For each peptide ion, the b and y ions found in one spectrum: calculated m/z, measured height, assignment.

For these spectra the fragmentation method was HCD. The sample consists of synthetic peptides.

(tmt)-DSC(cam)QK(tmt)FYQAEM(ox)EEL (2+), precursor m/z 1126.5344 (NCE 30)
132.10	2	y1+
261.14	2	y2+
345.20	31	b1+
432.23	5	b2+
537.22	5	y4+
592.26	5	b3+
666.27	2	y5+
694.36	29	b7++
720.32	7	b4+
758.39	69	b8++
793.91	47	b9++
858.43	100	b10++
865.36	2	y7+
931.94	25	b11++
996.47	40	b12++
1060.99	49	b13++
1077.58	16	b5+
1224.64	12	b6+
1387.71	11	b7+
1515.77	10	b8+
1586.80	4	b9+
1715.85	4	b10+
1907.87	3	y13+

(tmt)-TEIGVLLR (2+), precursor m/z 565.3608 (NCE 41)
175.12	100	y1+
288.20	7	y2+
331.22	13	b1+
401.29	6	y3+
460.26	37	b2+
500.36	2	y4+
557.38	14	y5+
573.34	15	b3+
630.37	93	b4+
670.46	27	y6+
729.43	84	b5+
799.50	13	y7+
842.52	34	b6+

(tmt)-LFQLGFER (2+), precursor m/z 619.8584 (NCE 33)
175.12	100	y1+
304.16	4	y2+
343.25	49	b1+
451.23	2	y3+
490.32	15	b2+
508.25	9	y4+
618.38	22	b3+
621.34	7	y5+
731.47	11	b4+
749.39	6	y6+
788.49	17	b5+
896.46	19	y7+
935.56	9	b6+
1064.60	13	b7+

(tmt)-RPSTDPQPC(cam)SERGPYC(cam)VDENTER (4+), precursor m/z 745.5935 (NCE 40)
175.12	13	y1+
193.64	1	b1++
304.16	1	y2+
336.21	3	b4++
386.27	4	b1+
393.72	100	b5++
405.21	2	y3+
442.25	3	b6++
506.27	8	b7++
519.25	5	y4+
648.29	16	y5+
671.40	1	b4+
748.33	3	y12++
763.32	6	y6+
786.43	12	b5+
856.37	3	y14++
862.39	3	y7+
936.39	3	y15++
984.91	19	y16++
1011.54	2	b7+
1022.42	4	y8+
1048.94	1	y17++
1097.47	16	y18++
1185.48	1	y9+
1282.54	3	y10+
1339.56	5	y11+

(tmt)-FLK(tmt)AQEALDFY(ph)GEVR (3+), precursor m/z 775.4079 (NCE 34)
175.12	38	y1+
274.19	59	y2+
377.24	11	b1+
403.23	2	y3+
424.29	14	b3++
425.68	2	y6++
459.81	12	b4++
460.25	4	y4+
490.32	5	b2+
523.84	29	b5++
588.36	50	b6++
623.88	51	b7++
680.42	34	b8++
703.28	4	y5+
737.94	100	b9++
811.47	12	b10++
850.35	32	y6+
917.95	6	y13++
932.99	8	b11++
961.50	7	b12++
965.38	13	y7+
974.49	4	y14++
1026.02	32	b13++
1075.55	12	b14++
1078.46	8	y8+
1149.50	8	y9+
1278.54	3	y10+

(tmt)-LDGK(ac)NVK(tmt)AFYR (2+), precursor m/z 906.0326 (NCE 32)
175.12	26	y1+
338.18	6	y2+
343.25	27	b1+
457.28	5	y5++
458.28	81	b2+
485.25	6	y3+
506.81	2	y6++
515.30	4	b3+
556.29	10	y4+
563.83	3	y7++
628.39	12	b7++
663.91	16	b8++
677.40	100	y9++
685.41	11	b4+
734.91	7	y10++
737.45	18	b9++
799.45	15	b5+
818.98	14	b10++
898.52	16	b6+
913.55	14	y5+
1012.61	7	y6+
1126.66	10	y7+
1255.78	5	b7+
1296.76	3	y8+
1326.81	4	b8+
1353.78	42	y9+
1468.81	17	y10+
1473.88	3	b9+
1636.95	9	b10+

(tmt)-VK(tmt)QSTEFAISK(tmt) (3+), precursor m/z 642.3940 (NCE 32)
329.24	7	b1+
343.75	8	b2++
376.28	15	y1+
407.78	13	b3++
451.30	13	b4++
463.31	53	y2+
501.82	18	b5++
566.34	66	b6++
576.39	40	y3+
639.88	79	b7++
647.43	36	y4+
675.40	100	b8++
731.94	34	b9++
775.45	12	b10++
794.50	23	y5+
798.97	16	y10++
923.54	9	y6+
1024.59	6	y7+
1111.62	3	y8+

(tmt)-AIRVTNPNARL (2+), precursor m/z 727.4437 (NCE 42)
132.10	2	y1+
288.20	20	y2+
301.21	100	b1+
359.24	13	y3+
414.29	42	b2+
442.78	35	b6++
473.28	6	y4+
491.31	32	b7++
520.80	9	y9++
548.33	98	b8++
570.34	38	y5+
577.34	6	y10++
583.85	36	b9++
661.90	38	b10++
669.46	6	b4+
684.38	15	y6+
770.51	16	b5+
785.43	22	y7+
884.55	54	b6+
1095.65	18	b8+

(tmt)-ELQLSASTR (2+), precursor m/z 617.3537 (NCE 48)
175.12	93	y1+
276.17	15	y2+
359.21	100	b1+
363.20	9	y3+
434.24	8	y4+
472.30	58	b2+
521.27	9	y5+
600.36	65	b3+
634.35	6	y6+
713.44	15	b4+
762.41	5	y7+
800.47	11	b5+
871.51	2	b6+
875.49	10	y8+
1059.59	3	b8+

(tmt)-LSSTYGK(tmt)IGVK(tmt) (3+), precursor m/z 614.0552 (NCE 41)
343.25	63	b1+
376.28	70	y1+
430.29	29	b2+
475.34	19	y2+
501.86	8	y5++
517.32	19	b3+
530.37	23	y6++
532.37	100	y3+
598.36	48	b7++
611.90	23	y7++
618.37	28	b4+
645.45	53	y4+
654.90	18	b8++
662.42	18	y8++
683.41	23	b9++
705.94	21	y9++
732.94	22	b10++
749.46	76	y10++
781.43	15	b5+
838.45	15	b6+
1002.71	5	y5+
1059.73	13	y6+
1195.71	5	b7+
1222.79	8	y7+

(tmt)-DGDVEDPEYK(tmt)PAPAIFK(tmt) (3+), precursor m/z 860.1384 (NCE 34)
345.20	90	b1+
376.28	26	y1+
402.22	2	b2+
402.76	2	y5++
517.25	28	b3+
523.34	24	y2+
616.31	6	b4+
636.43	9	y3+
665.44	9	y8++
707.47	3	y4+
745.36	10	b5+
746.97	15	y9++
803.90	38	b10++
804.52	37	y5+
811.49	1	y10++
852.43	2	b11++
860.02	100	y11++
860.38	41	b6+
875.56	6	y6+
887.95	10	b12++
917.53	4	y12++
971.99	4	b14++
972.61	49	y7+
982.05	2	y13++
1028.54	3	b15++
1031.58	4	y14++
1086.48	7	b8+
1102.07	2	b16++
1117.61	11	y16++
1249.54	3	b9+
1329.87	2	y8+

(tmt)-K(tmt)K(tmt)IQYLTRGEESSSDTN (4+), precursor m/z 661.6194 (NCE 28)
133.06	36	y1+
234.11	12	y2+
707.76	3	b12+++
736.77	9	b13+++
765.78	15	b14+++
804.12	100	b15+++
837.81	52	b16+++